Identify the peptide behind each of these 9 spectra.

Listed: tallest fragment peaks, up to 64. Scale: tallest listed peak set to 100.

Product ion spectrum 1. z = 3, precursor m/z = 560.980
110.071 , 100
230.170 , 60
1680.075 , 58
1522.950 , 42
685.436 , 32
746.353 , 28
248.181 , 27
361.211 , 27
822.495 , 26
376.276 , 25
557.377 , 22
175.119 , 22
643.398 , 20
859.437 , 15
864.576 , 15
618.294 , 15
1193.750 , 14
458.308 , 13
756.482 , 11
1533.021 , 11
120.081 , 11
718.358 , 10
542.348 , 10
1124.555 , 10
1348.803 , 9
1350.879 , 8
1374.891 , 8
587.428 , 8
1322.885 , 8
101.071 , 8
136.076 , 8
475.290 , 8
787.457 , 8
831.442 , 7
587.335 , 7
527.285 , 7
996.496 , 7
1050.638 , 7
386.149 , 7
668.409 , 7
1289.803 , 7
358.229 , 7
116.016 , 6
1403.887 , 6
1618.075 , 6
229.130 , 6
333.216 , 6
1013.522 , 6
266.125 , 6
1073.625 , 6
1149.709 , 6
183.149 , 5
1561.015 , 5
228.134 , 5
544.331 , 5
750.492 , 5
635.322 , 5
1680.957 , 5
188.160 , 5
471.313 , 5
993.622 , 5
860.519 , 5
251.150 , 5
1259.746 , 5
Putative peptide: (+229.16)-MPC(+57.02)QLHQVIVAR 0.99
Mods: a TMT 6/10/11-plex tag on the N-terminus and carbamidomethylation on C3
Formula: C70[13C]4H126N21[15N]O18S2
Theoretical neutral mass: 1679.9166 Da
Fragment ions:
| m/z | ion |
|---|---|
| 110.071 | immonium H |
| 230.170 | intact tag |
| 685.436 | y6 |
| 746.353 | b4 |
| 361.211 | b1 |
| 822.495 | y7 |
| 557.377 | y5 |
| 175.119 | y1 |
| 859.437 | b5 |
| 618.294 | b3 |
| 458.308 | y4 |
| 718.358 | a4 |
| 1124.555 | b7 |
| 101.071 | immonium Q |
| 831.442 | a5 |
| 996.496 | b6 |
| 386.149 | internal PC(+57.02)Q |
| 668.409 | y6-NH3 |
| 229.130 | y2-NH3 |
| 333.216 | a1 |

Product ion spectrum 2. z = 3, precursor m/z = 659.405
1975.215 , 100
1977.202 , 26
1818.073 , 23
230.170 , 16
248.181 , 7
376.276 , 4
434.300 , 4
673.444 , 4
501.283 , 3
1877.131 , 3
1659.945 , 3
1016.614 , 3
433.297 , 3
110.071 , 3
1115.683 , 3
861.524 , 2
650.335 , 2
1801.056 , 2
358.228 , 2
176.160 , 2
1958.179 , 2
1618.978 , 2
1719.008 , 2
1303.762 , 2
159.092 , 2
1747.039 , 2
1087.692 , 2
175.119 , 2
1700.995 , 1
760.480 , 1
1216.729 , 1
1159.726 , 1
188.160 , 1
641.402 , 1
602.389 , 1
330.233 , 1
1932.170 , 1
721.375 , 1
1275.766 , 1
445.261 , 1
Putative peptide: (+229.16)-QSVDK(+229.16)VTSPTK(+229.16)V 0.90
Mods: a TMT 6/10/11-plex tag on the N-terminus, a TMT 6/10/11-plex tag on K5 and a TMT 6/10/11-plex tag on K11
Formula: C79[13C]12H157N18[15N]3O26
Theoretical neutral mass: 1975.1922 Da
Fragment ions:
| m/z | ion |
|---|---|
| 230.170 | intact tag |
| 673.444 | y4 |
| 1016.614 | b5 |
| 1115.683 | b6 |
| 861.524 | y6 |
| 358.228 | b1 |
| 1618.978 | y11 |
| 1303.762 | b8 |
| 1087.692 | a6 |
| 760.480 | y5 |
| 1216.729 | b7 |
| 330.233 | a1 |
| 1275.766 | a8 |
| 445.261 | b2 |

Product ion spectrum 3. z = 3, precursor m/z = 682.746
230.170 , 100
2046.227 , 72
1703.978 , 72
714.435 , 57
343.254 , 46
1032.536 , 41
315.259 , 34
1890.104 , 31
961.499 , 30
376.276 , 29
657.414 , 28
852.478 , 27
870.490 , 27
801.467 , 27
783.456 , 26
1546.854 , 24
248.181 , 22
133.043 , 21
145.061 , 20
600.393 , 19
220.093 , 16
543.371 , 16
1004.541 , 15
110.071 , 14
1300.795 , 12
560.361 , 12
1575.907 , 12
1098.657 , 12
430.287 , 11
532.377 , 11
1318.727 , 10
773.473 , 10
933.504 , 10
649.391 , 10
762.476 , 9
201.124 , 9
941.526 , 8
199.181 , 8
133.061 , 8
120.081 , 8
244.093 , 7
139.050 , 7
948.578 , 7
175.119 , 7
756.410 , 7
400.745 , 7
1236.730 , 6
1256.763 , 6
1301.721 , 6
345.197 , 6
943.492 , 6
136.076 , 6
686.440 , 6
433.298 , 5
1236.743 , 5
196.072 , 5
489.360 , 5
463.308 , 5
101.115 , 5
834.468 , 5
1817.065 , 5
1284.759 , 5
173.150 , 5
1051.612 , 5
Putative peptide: (+229.16)-IPGEK(+229.16)DSVIC(+57.02)LK(+229.16) 0.99
Mods: a TMT 6/10/11-plex tag on the N-terminus, a TMT 6/10/11-plex tag on K5, carbamidomethylation on C10 and a TMT 6/10/11-plex tag on K12
Formula: C83[13C]12H163N18[15N]3O25S
Theoretical neutral mass: 2045.2163 Da
Fragment ions:
| m/z | ion |
|---|---|
| 230.170 | intact tag |
| 2046.227 | precursor |
| 1703.978 | y11 |
| 343.254 | b1 |
| 315.259 | a1 |
| 376.276 | y1 |
| 133.043 | immonium C(cam) |
| 1098.657 | b6 |
| 649.391 | y3 |
| 762.476 | y4 |
| 948.578 | y6 |
| 756.410 | internal PGEK(+229.16)D |
| 1256.763 | a8 |
| 489.360 | y2 |
| 1284.759 | b8 |

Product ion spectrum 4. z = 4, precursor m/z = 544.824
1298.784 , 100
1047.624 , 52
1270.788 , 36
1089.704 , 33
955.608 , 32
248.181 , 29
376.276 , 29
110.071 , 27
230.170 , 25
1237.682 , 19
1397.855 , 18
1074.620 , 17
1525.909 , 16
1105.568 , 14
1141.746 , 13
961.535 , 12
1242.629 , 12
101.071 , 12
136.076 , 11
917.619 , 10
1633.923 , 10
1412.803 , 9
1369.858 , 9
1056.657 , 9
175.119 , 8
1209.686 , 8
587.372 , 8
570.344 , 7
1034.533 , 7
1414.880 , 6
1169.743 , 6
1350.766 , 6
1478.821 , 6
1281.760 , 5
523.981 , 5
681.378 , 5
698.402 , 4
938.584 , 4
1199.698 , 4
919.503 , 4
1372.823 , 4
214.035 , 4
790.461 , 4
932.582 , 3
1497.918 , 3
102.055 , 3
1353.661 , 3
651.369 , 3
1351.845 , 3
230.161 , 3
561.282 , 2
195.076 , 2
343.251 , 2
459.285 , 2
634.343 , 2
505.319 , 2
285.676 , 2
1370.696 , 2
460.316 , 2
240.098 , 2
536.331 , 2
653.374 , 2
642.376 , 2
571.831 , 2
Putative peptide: (+229.16)-RK(+229.16)PDTIEVQQM(+15.99)K(+229.16) 0.99
Mods: a TMT 6/10/11-plex tag on the N-terminus, a TMT 6/10/11-plex tag on K2, oxidation on M11 and a TMT 6/10/11-plex tag on K12
Formula: C86[13C]12H169N22[15N]3O27S
Theoretical neutral mass: 2175.2654 Da
Fragment ions:
| m/z | ion |
|---|---|
| 1298.784 | b7 |
| 1270.788 | a7 |
| 955.608 | b4 |
| 376.276 | y1 |
| 230.170 | intact tag |
| 1397.855 | b8 |
| 1525.909 | b9 |
| 1141.746 | a6 |
| 101.071 | immonium Q |
| 1369.858 | a8 |
| 1056.657 | b5 |
| 587.372 | y3-CH4SO |
| 570.344 | internal K(+229.16)PD |
| 1169.743 | b6 |
| 1281.760 | b7-NH3 |
| 938.584 | b4-NH3 |
| 1497.918 | a9 |
| 102.055 | immonium E |
| 651.369 | y3 |
| 634.343 | y3-NH3 |

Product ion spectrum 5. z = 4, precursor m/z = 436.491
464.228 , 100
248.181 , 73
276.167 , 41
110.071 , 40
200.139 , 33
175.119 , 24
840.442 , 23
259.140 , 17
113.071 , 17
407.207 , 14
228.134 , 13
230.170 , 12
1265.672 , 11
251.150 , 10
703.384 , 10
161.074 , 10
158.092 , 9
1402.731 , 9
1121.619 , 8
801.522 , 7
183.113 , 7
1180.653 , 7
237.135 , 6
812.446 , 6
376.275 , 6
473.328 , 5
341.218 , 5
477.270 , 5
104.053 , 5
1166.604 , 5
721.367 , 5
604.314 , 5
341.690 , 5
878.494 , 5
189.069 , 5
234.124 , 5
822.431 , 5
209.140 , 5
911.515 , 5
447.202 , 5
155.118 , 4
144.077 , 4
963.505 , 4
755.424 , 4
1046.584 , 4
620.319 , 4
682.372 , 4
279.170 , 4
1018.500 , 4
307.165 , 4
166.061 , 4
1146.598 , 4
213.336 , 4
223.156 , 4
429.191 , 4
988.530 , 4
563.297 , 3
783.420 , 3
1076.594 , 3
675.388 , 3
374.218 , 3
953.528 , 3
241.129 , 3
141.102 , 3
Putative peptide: (+229.16)-NLLHVTDTGVGMTR 0.99
Mods: a TMT 6/10/11-plex tag on the N-terminus
Formula: C71[13C]4H128N21[15N]O23S
Theoretical neutral mass: 1741.9348 Da
Fragment ions:
| m/z | ion |
|---|---|
| 464.228 | y4 |
| 276.167 | y2 |
| 110.071 | immonium H |
| 175.119 | y1 |
| 259.140 | y2-NH3 |
| 407.207 | y3 |
| 230.170 | intact tag |
| 251.150 | internal LH |
| 161.074 | internal GM-CO |
| 158.092 | y1-NH3 |
| 1180.653 | b9 |
| 237.135 | internal HV |
| 104.053 | immonium M |
| 721.367 | y7 |
| 189.069 | internal GM |
| 209.140 | internal HV-CO |
| 447.202 | y4-NH3 |
| 620.319 | y6 |
| 1018.500 | y10-H2O |
| 223.156 | internal LH-CO |
| 563.297 | y5 |

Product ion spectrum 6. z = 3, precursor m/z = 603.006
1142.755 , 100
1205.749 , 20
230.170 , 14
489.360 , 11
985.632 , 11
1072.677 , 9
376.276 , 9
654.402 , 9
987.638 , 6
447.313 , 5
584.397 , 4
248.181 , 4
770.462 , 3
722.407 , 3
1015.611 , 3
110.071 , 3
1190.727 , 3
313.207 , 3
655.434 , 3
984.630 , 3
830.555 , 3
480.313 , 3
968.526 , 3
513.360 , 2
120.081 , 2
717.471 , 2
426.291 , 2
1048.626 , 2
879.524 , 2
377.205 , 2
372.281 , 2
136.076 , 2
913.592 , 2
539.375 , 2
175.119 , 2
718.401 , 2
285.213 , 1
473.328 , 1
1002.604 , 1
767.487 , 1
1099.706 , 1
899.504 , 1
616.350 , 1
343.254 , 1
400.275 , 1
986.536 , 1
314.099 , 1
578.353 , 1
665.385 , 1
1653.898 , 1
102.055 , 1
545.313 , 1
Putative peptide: (+229.16)-GILAADESVGSMAK(+229.16) 0.90
Mods: a TMT 6/10/11-plex tag on the N-terminus and a TMT 6/10/11-plex tag on K14
Formula: C72[13C]8H137N17[15N]2O25S
Theoretical neutral mass: 1805.9963 Da
Fragment ions:
| m/z | ion |
|---|---|
| 230.170 | intact tag |
| 376.276 | y1 |
| 447.313 | y2 |
| 584.397 | b4 |
| 770.462 | b6 |
| 722.407 | y5 |
| 655.434 | b5 |
| 968.526 | b8-H2O |
| 513.360 | b3 |
| 372.281 | a2 |
| 899.504 | b7 |
| 400.275 | b2 |
| 986.536 | b8 |
| 578.353 | y3 |
| 665.385 | y4 |
| 102.055 | immonium E |

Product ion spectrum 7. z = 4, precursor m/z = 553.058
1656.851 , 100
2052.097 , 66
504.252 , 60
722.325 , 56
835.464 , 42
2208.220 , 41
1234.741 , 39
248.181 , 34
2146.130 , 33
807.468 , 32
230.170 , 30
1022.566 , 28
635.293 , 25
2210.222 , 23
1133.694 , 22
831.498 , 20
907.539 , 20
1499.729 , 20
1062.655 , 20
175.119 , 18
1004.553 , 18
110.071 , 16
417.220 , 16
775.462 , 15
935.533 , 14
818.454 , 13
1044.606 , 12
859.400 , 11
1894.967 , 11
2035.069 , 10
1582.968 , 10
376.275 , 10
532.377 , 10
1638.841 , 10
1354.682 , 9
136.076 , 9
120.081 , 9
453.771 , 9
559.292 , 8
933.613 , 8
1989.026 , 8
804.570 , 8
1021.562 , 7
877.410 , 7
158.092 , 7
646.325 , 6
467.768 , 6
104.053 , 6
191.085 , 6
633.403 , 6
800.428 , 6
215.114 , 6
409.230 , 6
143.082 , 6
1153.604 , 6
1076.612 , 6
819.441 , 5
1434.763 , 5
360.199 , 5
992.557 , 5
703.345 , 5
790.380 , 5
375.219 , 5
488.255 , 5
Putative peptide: (+229.16)-K(+229.16)EDVNFQDNEK(+229.16)R 0.90
Mods: a TMT 6/10/11-plex tag on the N-terminus, a TMT 6/10/11-plex tag on K1 and a TMT 6/10/11-plex tag on K11
Formula: C87[13C]12H160N23[15N]3O30
Theoretical neutral mass: 2208.2107 Da
Fragment ions:
| m/z | ion |
|---|---|
| 230.170 | intact tag |
| 831.498 | b3 |
| 175.119 | y1 |
| 775.462 | y4 |
| 1044.606 | b5 |
| 532.377 | y2 |
| 120.081 | immonium F |
| 158.092 | y1-NH3 |
| 1434.763 | b8 |

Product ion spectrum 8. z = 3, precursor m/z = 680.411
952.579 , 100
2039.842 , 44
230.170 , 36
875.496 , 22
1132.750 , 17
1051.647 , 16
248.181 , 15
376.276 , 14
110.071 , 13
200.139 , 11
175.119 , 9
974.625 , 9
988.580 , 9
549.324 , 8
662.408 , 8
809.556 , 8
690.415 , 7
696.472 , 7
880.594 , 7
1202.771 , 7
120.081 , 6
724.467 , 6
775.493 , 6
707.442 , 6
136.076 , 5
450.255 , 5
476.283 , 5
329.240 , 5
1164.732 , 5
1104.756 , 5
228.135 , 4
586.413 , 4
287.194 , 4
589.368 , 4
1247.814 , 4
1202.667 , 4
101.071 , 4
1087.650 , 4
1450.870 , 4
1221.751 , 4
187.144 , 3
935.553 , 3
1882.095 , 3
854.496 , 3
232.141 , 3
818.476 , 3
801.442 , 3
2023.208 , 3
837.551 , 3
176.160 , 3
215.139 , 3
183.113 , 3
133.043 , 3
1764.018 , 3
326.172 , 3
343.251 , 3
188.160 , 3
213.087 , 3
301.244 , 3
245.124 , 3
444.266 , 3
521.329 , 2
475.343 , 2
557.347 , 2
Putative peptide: (+229.16)-RLPGAIDVIGQTITISR 0.99
Mods: a TMT 6/10/11-plex tag on the N-terminus
Formula: C87[13C]4H160N25[15N]O26
Theoretical neutral mass: 2038.2102 Da
Fragment ions:
| m/z | ion |
|---|---|
| 952.579 | b7 |
| 230.170 | intact tag |
| 875.496 | y8 |
| 1051.647 | b8 |
| 175.119 | y1 |
| 988.580 | y9 |
| 809.556 | a6 |
| 690.415 | y6 |
| 696.472 | a5 |
| 724.467 | b5 |
| 707.442 | b5-NH3 |
| 476.283 | y4 |
| 1164.732 | b9 |
| 589.368 | y5 |
| 1202.667 | y11 |
| 101.071 | immonium Q |
| 1087.650 | y10 |
| 1450.870 | b12 |
| 1221.751 | b10 |
| 187.144 | internal TI-CO |
| 935.553 | b7-NH3 |
| 818.476 | y7 |
| 801.442 | y7-NH3 |
| 837.551 | b6 |
| 215.139 | internal TI |
| 245.124 | y2-NH3 |

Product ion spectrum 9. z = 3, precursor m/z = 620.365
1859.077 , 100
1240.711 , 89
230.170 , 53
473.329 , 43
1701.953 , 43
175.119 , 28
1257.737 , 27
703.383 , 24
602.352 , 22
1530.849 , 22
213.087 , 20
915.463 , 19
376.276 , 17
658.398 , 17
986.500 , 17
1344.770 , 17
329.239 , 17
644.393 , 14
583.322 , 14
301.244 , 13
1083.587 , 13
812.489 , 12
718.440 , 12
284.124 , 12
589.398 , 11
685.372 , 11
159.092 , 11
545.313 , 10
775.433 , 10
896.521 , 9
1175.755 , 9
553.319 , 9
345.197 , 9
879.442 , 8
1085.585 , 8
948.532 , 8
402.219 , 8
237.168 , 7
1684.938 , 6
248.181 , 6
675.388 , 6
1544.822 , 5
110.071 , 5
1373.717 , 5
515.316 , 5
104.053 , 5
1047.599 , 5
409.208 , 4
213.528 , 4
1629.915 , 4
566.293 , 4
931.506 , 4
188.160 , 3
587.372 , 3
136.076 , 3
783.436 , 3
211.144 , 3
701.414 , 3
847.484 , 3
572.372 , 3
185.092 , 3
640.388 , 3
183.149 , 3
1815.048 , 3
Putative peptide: (+229.16)-VWSPLVTEEGK(+229.16)R 0.99
Mods: a TMT 6/10/11-plex tag on the N-terminus and a TMT 6/10/11-plex tag on K11
Formula: C79[13C]8H141N19[15N]2O23
Theoretical neutral mass: 1858.0718 Da
Fragment ions:
| m/z | ion |
|---|---|
| 1859.077 | precursor |
| 1240.711 | y9-NH3 |
| 230.170 | intact tag |
| 175.119 | y1 |
| 1257.737 | y9 |
| 602.352 | b3 |
| 1530.849 | y11 |
| 1344.770 | y10 |
| 329.239 | b1 |
| 301.244 | a1 |
| 812.489 | b5 |
| 718.440 | y4 |
| 589.398 | y3 |
| 159.092 | immonium W |
| 948.532 | y6 |
| 515.316 | b2 |
| 1047.599 | y7 |
| 931.506 | y6-NH3 |
| 701.414 | y4-NH3 |
| 847.484 | y5 |
| 572.372 | y3-NH3 |

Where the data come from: The sample was sourced from Homo sapiens. Digested with trypsin. Source instrument: Q Exactive HF-X. Note that fragments of known charge are reported as if singly charged.